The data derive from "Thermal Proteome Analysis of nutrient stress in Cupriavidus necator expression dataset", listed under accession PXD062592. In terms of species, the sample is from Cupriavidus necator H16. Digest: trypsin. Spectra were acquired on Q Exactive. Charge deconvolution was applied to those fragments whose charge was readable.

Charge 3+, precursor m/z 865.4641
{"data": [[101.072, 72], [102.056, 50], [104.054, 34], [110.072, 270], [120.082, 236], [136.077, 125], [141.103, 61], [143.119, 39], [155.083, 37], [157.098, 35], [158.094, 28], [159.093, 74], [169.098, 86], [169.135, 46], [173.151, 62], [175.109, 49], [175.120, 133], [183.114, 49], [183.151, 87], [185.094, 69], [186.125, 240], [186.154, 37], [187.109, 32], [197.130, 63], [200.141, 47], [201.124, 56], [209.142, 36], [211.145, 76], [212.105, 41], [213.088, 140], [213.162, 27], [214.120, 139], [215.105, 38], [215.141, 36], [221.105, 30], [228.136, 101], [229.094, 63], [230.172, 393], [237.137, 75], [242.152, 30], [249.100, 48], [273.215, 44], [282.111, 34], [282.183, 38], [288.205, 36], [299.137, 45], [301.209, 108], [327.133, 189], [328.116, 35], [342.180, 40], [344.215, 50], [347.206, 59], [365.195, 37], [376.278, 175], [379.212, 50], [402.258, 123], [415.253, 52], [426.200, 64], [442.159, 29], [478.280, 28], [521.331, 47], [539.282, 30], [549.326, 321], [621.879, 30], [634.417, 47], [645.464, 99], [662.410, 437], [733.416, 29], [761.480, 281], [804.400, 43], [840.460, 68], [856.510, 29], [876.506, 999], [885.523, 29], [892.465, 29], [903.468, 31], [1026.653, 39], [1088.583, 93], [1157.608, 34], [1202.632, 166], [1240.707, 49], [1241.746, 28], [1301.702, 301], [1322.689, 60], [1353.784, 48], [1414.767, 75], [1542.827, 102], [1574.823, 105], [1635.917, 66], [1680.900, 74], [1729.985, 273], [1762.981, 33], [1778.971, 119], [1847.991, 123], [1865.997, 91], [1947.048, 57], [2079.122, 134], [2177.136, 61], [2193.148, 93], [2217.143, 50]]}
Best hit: [TMT6plex]-ATFIVDPDNVIQHVSVNNLNVG
Certainty: very strong
Modifications: a TMT 6/10/11-plex tag on the N-terminus | Monoisotopic mass: 2593.3703 Da | Mass error: +0.1 ppm | Order taken from the database: P7-D8, V16-N17, L19-N20, V21-G22
Annotation: 101.072 (imm Q), 110.072 (imm H), 120.082 (imm F), 157.098 (y2-18), 169.098 (internal-VS-18), 175.109 (y2), 185.094 (internal-DP-28), 186.125 (internal-NV-28), 187.109 (internal-VS), 200.141 (internal-NL-28), 209.142 (internal-HV-28), 213.088 (internal-DP), 213.162 (internal-IV), 214.120 (internal-NV), 215.105 (internal-VD), 228.136 (internal-NL), 229.094 (internal-NN), 230.172 (tag ion), 237.137 (internal-HV), 242.152 (internal-IQ), 273.215 (a1), 301.209 (b1), 327.133 (internal-PDN), 328.116 (internal-DPD), 342.180 (internal-NNL), 365.195 (internal-QHV), 379.212 (internal-IQH), 402.258 (b2), 426.200 (internal-PDNV), 442.159 (internal-DPDN), 478.280 (internal-VIQH), 521.331 (a3), 539.282 (internal-PDNVI), 549.326 (b3), 634.417 (a4), 662.410 (b4), 761.480 (b5), 840.460 (b13(2+)), 876.506 (b6), 1088.583 (b8), 1202.632 (b9), 1301.702 (b10), 1414.767 (b11), 1542.827 (b12), 1778.971 (b14), 1847.991 (b15-18), 1865.997 (b15), 1947.048 (b16-18), 2079.122 (b17), 2193.148 (b18)